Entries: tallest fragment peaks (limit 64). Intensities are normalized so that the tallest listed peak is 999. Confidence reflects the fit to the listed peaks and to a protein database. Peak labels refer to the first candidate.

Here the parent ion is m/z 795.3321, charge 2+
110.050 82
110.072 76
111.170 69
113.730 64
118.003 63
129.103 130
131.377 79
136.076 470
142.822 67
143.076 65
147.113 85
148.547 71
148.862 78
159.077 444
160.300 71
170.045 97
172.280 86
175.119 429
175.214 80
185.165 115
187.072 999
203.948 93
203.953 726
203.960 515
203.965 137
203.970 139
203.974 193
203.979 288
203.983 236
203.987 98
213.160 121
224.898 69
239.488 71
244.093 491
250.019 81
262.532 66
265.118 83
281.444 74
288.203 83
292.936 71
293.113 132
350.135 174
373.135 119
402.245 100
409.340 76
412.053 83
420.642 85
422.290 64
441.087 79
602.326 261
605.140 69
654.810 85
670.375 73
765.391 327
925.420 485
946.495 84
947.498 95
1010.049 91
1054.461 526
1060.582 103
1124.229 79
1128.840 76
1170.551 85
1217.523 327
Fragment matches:
136.08 Imm-Y
159.08 a2+
175.12 y1+
187.07 b2+
244.09 b3+
265.12 int EY-CO
288.20 y2+
293.11 int EY
350.14 int GEY
373.14 b4+
402.25 y3+
602.33 y5+
765.39 y6+
925.42 y7+
1054.46 y8+
1217.52 y9+
Proposed peptide: DAGEYEC[+57.0215]YAENLR - very high
Modified residues: carbamidomethylation on C7
Molecular formula: C66H96N18O26S
Matched intensity: 49%
Bond coverage: 10 of 12
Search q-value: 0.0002
Measured neutral mass: 1588.650 Da
Residues the ladder does not order: D1-A2, A9-E10

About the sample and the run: Proteolytic enzyme: trypsin. Mass spectrometer used: Q Exactive.